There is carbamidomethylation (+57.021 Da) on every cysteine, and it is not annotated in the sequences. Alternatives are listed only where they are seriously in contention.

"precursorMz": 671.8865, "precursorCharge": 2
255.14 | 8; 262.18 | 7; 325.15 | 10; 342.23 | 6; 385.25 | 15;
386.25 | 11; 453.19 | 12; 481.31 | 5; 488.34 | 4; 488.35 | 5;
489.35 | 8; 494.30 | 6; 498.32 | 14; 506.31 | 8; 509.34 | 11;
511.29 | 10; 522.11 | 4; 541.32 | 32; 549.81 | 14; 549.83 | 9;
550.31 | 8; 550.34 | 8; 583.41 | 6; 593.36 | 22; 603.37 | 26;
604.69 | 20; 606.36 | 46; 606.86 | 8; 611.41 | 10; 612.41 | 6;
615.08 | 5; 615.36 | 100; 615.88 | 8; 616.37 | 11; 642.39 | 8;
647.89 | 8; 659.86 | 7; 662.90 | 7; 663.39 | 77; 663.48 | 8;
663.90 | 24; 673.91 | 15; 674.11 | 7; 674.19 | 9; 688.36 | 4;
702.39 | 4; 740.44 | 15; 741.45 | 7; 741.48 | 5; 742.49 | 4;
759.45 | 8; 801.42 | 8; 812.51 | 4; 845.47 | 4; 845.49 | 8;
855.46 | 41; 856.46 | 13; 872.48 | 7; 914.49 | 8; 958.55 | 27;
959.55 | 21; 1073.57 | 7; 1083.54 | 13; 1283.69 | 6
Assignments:
ion	m/z
y4	488.35
y5 +D	603.37
y7 +LE	845.49
y8 +L	958.55
y9 +D	1073.57
b3 +RLD	385.25
b4 +L	498.32
b5 +L	611.41
b6 +E	740.44
b7 +D	855.46
b8++ +R	506.31
b9++ +S	549.81
b10++ +L	606.36
b4-NH3	481.31
b5-H2O	593.36
a5	583.41
precursor-H2O++	662.90
b6 iso1	741.45
b7 iso1	856.46
y8 iso1	959.55
Assignment: RLDLLEDRSLL (prob. 99%)
Mods: none
Monoisotopic mass: 1341.7616 Da
Share of listed intensity explained: 37%
From protein: Neutral alpha-glucosidase AB (GANAB, Q14697)
Taxon: Homo sapiens
Precursor neutral mass: 1341.758 Da
Order not shown by the fragments: R1-L2

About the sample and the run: In terms of species, the sample is from Homo sapiens. The sample: material: neural retina; clinical group: healthy (no visual impairment). Digest: chymotrypsin. Source instrument: timsTOF Pro 2. Low-resolution MS/MS; allow 0.5 m/z on fragment masses.